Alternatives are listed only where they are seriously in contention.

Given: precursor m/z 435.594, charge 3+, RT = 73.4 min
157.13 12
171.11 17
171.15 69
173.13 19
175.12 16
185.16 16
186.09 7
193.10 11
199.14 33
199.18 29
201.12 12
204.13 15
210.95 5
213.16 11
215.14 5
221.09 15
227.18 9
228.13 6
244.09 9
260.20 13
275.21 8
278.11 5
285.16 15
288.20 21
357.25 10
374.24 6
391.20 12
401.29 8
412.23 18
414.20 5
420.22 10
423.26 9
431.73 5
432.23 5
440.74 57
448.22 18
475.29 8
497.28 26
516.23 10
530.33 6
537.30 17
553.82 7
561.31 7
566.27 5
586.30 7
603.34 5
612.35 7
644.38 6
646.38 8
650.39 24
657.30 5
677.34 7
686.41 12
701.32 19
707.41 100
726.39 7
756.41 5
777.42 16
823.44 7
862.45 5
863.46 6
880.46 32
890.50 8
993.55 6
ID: VVLLGPNHTGLGK (99%)
Modifications: none
Chemical formula: C59H101N17O16
Monoisotopic mass: 1303.7612 Da
Matched intensity: 35%
Bonds covered: 9 of 12
Protein match: MEMO1 family protein aq_890 (aq_890, O67039)
Position in protein: 68-80
Protein's organism: Aquifex aeolicus
Precursor neutral mass: 1303.760 Da
Order taken from the database: G10-L11, G12-K13
Annotation:
- 171.15: a2
- 199.14: b2
- 204.13: y2
- 228.13: int GLG
- 374.24: y4
- 412.23: y8^2
- 431.73: y9-H2O^2
- 432.23: y9-NH3^2
- 440.74: y9^2
- 475.29: y5
- 497.28: y10^2
- 553.82: y11^2
- 612.35: y6
- 726.39: y7
- 823.44: y8
- 862.45: y9-H2O
- 880.46: y9
- 993.55: y10

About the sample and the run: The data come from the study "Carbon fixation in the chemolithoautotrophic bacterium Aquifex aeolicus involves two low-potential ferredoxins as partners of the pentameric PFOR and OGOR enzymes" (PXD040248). Material from Aquifex aeolicus was analysed. Sample conditions: strain: VF5; material: cells; medium: SME mineral medium with thiosulfate under H2/CO2; time: late exponential phase; extract: total protein extract (5% SDS), S-Trap digestion. Cleavage enzyme: trypsin. Spectra were recorded on Q Exactive using HCD fragmentation.